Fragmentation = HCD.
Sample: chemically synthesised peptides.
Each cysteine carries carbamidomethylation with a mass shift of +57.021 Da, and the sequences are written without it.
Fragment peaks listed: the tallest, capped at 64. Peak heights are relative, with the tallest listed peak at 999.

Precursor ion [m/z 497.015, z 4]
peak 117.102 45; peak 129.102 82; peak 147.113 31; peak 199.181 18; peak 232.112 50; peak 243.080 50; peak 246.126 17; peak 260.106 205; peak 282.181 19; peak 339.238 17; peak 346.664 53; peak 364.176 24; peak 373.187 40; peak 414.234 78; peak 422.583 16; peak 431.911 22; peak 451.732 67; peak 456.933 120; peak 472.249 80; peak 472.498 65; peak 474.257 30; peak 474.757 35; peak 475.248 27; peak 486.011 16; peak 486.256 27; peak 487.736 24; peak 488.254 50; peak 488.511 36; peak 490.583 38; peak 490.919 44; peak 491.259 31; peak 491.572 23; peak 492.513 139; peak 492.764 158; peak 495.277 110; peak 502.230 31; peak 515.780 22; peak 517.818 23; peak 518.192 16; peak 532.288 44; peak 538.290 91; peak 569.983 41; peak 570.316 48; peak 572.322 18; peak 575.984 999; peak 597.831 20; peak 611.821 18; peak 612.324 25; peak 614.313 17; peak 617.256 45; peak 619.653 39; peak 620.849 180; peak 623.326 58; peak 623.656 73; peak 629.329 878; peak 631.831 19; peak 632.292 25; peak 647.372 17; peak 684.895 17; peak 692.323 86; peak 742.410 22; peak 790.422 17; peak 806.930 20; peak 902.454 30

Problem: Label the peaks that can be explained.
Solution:
  147.113 y1 +K
  692.323 y5
  346.664 y5++
  902.454 y7 +PL
  451.732 y7++
  515.780 y8++ +K
  572.322 y9++ +I
  620.849 y10++ +P
  414.234 y10+++
  684.895 y11++ +K
  456.933 y11+++
  742.410 y12++ +D
  495.277 y12+++
  806.930 y13++ +E
  538.290 y13+++
  575.984 y14+++ +L
  629.329 y15+++ +C
  472.249 y15++++
  260.106 b2 +VC
  373.187 b3 +L
  502.230 b4 +E
  617.256 b5 +D
  431.911 b11+++
  129.102 y1-H2O
  364.176 b6-H2O++
  232.112 a2
  492.513 p-H2O++++
  339.238 int. KPI
  486.256 int. LEDK
  518.192 int. CLED
  472.498 y15++++ iso1
  492.764 p-H2O++++ iso1

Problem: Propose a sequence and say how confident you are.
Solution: {"VCLEDKPIKPLPCCKK": "99%"}